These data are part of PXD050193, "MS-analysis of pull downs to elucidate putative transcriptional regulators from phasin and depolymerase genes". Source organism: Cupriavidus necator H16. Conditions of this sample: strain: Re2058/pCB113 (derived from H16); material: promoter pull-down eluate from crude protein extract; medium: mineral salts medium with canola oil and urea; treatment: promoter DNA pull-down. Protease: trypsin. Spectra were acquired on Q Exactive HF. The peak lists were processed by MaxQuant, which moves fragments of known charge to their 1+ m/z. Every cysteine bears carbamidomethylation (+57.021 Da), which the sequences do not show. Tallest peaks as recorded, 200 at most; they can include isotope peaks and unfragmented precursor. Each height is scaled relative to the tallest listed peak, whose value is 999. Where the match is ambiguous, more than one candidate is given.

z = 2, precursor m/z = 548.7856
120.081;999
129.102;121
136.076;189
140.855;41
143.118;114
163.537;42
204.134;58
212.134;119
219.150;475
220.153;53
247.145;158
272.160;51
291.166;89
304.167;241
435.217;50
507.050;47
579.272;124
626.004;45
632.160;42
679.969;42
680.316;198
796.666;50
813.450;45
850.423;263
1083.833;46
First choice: VFGITGSSGSGK [secure]
PTMs: none
Calculated monoisotopic mass: 1095.5560 Da
Precursor error: +0.6 ppm
Share of listed intensity explained: 78%
Cleavages seen: 7 of 11
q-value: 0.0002
Protein: Molybdopterin-guanine dinucleotide biosynthesis protein (mobB2, Q0KEG4)
Protein positions: 3-14
Protein's organism: Cupriavidus necator
Neutral mass: 1095.557 Da
Residues whose order the peaks leave open: V1-F2, G6-S7, S8-G9, G11-K12
Explained peaks:
120.081  imm F
219.150  a2
850.423  y10
304.167  b3
680.316  y8
247.145  b2
579.272  y7
129.102  y1-H2O
291.166  y3
204.134  y2
220.153  a2 iso1
272.160  internal GIT
435.217  y5